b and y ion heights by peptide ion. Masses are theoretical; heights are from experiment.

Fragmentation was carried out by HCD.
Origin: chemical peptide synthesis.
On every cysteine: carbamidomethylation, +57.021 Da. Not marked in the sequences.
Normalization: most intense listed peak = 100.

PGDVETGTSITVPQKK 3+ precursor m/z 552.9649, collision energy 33
147.113|14 y1
155.081|11 b2
250.663|9 y4^2+
270.108|14 b3
275.208|14 y2
350.721|3 y6^2+
369.177|10 b4
407.263|4 y7^2+
450.779|3 y8^2+
498.219|16 b5
500.319|100 y4
580.338|3 y11^2+
599.267|8 b6
599.388|16 y5
644.859|4 y12^2+
656.289|7 b7
700.435|49 y6
757.336|5 b8
780.417|3 y15^2+
813.519|10 y7
844.368|11 b9
900.551|12 y8
957.452|2 b10

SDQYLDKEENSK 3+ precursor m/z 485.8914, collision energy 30
147.113|32 y1
203.066|62 b2
234.145|19 y2
331.125|22 b3
348.188|11 y3
367.688|19 y6^2+
425.201|47 y7^2+
425.701|26 b7^2+
477.230|55 y4
481.743|69 y8^2+
494.188|11 b4
563.275|100 y9^2+
606.273|35 y5
607.272|10 b5
627.304|51 y10^2+
684.818|71 y11^2+
734.368|16 y6
849.395|39 y7
850.394|20 b7
962.479|31 y8
1125.542|10 y9

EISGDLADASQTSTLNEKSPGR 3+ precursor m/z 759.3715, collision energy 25
243.134|21 b2
329.193|10 y3
330.166|3 b3
394.206|1 y7^2+
416.225|12 y4
450.749|2 y8^2+
501.272|2 y9^2+
502.214|6 b5
544.320|3 y5
544.788|2 y10^2+
595.312|5 y11^2+
615.298|4 b6
659.341|8 y12^2+
686.336|3 b7
702.857|24 y13^2+
738.376|37 y14^2+
787.406|8 y7
795.890|71 y15^2+
801.362|2 b8
831.408|96 y16^2+
887.950|31 y17^2+
900.490|2 y8
945.464|14 y18^2+
973.974|23 y19^2+
974.461|25 b19^2+
1017.490|100 y20^2+
1088.569|4 y10
1189.617|3 y11
1404.708|2 y13
1590.772|2 y15

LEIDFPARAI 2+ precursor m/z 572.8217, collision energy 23
132.102|5 y1
203.139|3 y2
243.134|96 b2
337.703|7 y6^2+
356.218|12 b3
430.277|4 y4
451.758|16 y8^2+
471.245|18 b4
471.756|4 b8^2+
507.274|9 b9^2+
516.280|3 y9^2+
527.330|85 y5
618.313|11 b5
674.398|43 y6
789.425|71 y7
902.509|100 y8
1013.541|8 b9
1031.552|10 y9

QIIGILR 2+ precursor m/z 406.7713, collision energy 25
175.119|8 y1
229.658|1 y4^2+
242.150|10 b2
286.200|20 y5^2+
288.203|22 y2
342.742|1 y6^2+
355.234|1 b3
401.287|9 y3
412.255|1 b4
458.309|100 y4
525.340|1 b5
571.393|84 y5
638.424|1 b6
684.477|3 y6

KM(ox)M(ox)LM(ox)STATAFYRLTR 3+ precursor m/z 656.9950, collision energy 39
175.119|100 y1
389.251|7 y3
463.764|13 y7^2+
514.288|7 y8^2+
549.806|20 y9^2+
600.330|29 y10^2+
643.846|48 y11^2+
717.364|8 y12^2+
773.906|8 y13^2+

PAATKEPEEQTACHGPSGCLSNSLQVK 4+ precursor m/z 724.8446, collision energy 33
147.113|41 y1
169.097|89 b2
240.134|53 b3
244.166|18 y4^2+
246.181|42 y2
341.182|35 b4
348.190|8 b7^2+
374.240|24 y3
412.711|18 b8^2+
469.277|12 b5
477.232|17 b9^2+
487.324|16 y4
536.575|11 b15^3+
541.262|11 b10^2+
574.356|31 y5
591.786|11 b11^2+
598.320|34 b6
616.944|8 b18^3+
627.304|7 b12^2+
645.330|19 y12^2+
670.288|10 b19^3+
673.840|13 y13^2+
688.399|58 y6
742.370|24 y14^2+
767.020|7 y21^3+
775.431|100 y7
775.849|6 b14^2+
804.018|11 b23^3+
804.360|26 b15^2+
822.385|11 y15^2+
824.415|36 b8
852.732|11 y23^3+
857.904|17 y16^2+
886.415|8 y24^3+
888.515|23 y8
908.427|31 y17^2+
910.094|13 y25^3+
924.913|9 b18^2+
933.773|18 y26^3+
972.457|15 y18^2+
1004.928|21 b19^2+
1036.978|13 y19^2+
1061.470|8 b20^2+
1104.986|8 b21^2+
1150.026|47 y21^2+
1192.599|10 y11
1205.524|10 b23^2+
1214.547|14 y22^2+
1278.594|6 y23^2+
1289.652|18 y12
1346.673|20 y13

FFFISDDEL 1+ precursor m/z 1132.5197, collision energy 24
295.144|24 b2
376.171|2 y3
442.213|100 b3
555.297|39 b4
578.230|34 y5
642.329|18 b5
691.314|32 y6
757.356|17 b6
838.383|29 y7
872.383|33 b7
985.451|2 y8
1001.425|52 b8

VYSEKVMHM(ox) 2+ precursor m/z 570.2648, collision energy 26
166.053|100 y1
263.139|28 b2
350.171|7 b3
434.153|8 y3
439.199|28 y7^2+
520.731|48 y8^2+
533.221|12 y4
661.316|12 y5
706.377|6 b6
790.359|13 y6
877.391|73 y7
974.476|22 b8
1040.454|14 y8

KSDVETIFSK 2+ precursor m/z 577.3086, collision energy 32
147.113|83 y1
216.134|28 b2
234.145|62 y2
331.161|15 b3
381.213|49 y3
430.230|8 b4
494.297|13 y4
559.272|15 b5
595.345|20 y5
660.320|13 b6
724.388|28 y6
773.404|29 b7
823.456|22 y7
920.472|21 b8
938.483|41 y8
1007.504|20 b9
1025.515|100 y9

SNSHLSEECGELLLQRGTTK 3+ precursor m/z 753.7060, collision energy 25
147.113|10 y1
202.082|10 b2
289.114|5 b3
426.173|25 b4
515.324|10 y9^2+
539.257|32 b5
615.738|16 b11^2+
626.289|7 b6
672.280|13 b12^2+
688.372|9 y12^2+
690.389|11 y6
752.893|8 y13^2+
755.332|10 b7
803.473|23 y7
817.414|16 y14^2+
860.930|100 y15^2+
916.557|13 y8
917.472|58 y16^2+
927.444|9 b16^2+
986.002|18 y17^2+
1006.479|9 b18^2+
1029.518|18 y18^2+
1029.641|6 y9
1057.003|12 b19^2+
1230.469|12 b11
1343.553|6 b12

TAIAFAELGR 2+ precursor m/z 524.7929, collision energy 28
173.092|100 b2
175.119|4 y1
232.140|9 y2
273.156|1 y5^2+
286.176|69 b3
345.224|14 y3
346.690|14 y6^2+
357.213|24 b4
382.208|2 y7^2+
438.751|16 y8^2+
474.267|21 y4
474.269|21 y9^2+
504.282|3 b5
545.304|49 y5
575.319|1 b6
692.373|79 y6
704.361|1 b7
763.410|98 y7
817.445|1 b8
876.494|31 y8
947.531|2 y9

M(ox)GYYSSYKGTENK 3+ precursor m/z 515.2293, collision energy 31
131.081|8 y2^2+
147.113|41 y1
205.064|14 b2
261.156|30 y2
338.685|12 y6^2+
368.127|10 b3
420.217|5 y7^2+
463.733|19 y8^2+
491.246|7 y4
507.249|100 y9^2+
548.267|53 y5
588.780|73 y10^2+
670.312|18 y11^2+
676.362|15 y6
698.823|37 y12^2+
926.458|7 y8